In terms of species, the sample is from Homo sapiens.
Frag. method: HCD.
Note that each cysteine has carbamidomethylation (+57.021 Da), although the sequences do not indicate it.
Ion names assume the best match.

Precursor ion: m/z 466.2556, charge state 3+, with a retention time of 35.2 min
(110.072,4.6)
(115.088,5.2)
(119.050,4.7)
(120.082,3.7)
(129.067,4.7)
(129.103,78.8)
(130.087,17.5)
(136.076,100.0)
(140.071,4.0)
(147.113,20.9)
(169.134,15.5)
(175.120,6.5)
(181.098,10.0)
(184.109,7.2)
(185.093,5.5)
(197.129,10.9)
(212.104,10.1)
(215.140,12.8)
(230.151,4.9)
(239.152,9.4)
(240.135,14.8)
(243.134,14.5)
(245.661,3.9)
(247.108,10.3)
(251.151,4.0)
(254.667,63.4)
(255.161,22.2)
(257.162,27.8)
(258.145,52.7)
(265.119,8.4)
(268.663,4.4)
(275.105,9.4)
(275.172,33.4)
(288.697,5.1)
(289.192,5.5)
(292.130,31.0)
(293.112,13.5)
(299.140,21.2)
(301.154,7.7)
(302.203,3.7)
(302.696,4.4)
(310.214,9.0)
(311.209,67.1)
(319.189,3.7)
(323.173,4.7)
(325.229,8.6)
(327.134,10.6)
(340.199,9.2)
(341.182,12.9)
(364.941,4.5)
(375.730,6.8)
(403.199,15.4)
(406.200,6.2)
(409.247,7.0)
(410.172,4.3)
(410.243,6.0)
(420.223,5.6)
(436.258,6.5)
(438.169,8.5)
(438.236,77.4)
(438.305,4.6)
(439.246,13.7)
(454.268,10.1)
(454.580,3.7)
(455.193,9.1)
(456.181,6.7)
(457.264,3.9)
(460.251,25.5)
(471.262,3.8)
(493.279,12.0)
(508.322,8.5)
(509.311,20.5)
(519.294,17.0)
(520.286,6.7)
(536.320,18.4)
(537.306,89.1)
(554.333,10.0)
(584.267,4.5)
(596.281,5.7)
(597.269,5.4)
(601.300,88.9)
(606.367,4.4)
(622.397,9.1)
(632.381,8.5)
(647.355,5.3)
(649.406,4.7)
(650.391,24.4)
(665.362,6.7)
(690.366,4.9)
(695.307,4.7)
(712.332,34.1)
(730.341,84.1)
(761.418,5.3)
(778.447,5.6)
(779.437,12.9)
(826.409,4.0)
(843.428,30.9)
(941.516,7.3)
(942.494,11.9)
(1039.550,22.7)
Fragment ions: 147.113 = y1 +K, 275.172 = y2 +Q, 438.236 = y3 +Y, 601.300 = y4 +Y, 301.154 = y4++, 730.341 = y5 +E, 843.428 = y6 +L, 942.494 = y7 +V, 1039.550 = y8 +P, 554.333 = b5, 129.103 = y1-H2O, 130.087 = y1-NH3, 257.162 = y2-H2O, 258.145 = y2-NH3, 420.223 = y3-H2O, 712.332 = y5-H2O, 826.409 = y6-NH3, 212.104 = b2-H2O, 340.199 = b3-H2O, 341.182 = b3-NH3, 536.320 = b5-H2O, 537.306 = b5-NH3, 268.663 = b5-H2O++, 649.406 = b6-H2O, 650.391 = b6-NH3, 778.447 = b7-H2O, 779.437 = b7-NH3, 941.516 = b8-H2O, 471.262 = b8-H2O++, 460.251 = parent-H2O+++, 169.134 = PV-CO internal, 197.129 = PV internal, 215.140 = LE-CO internal, 230.151 = TK internal, 243.134 = LE internal, 292.130 = YQ internal, 299.140 = YY-CO internal, 310.214 = PVL internal, 327.134 = YY internal, 406.200 = LEY internal, 438.169 = EYY-H2O internal, 455.193 = YYQ internal, 456.181 = EYY internal, 136.076 = imm Y
Shortlist:
1. QTKPVLEYYQK (confidence 99%)
Modifications: none; Formula: C65H101N15O19; Share of listed intensity explained: 67%; Bonds covered: 8 of 10; Protein: GTP:AMP phosphotransferase AK3, mitochondrial (AK3, Q9UIJ7); Observed mass: 1395.745 Da; Order taken from the database: Q1-K3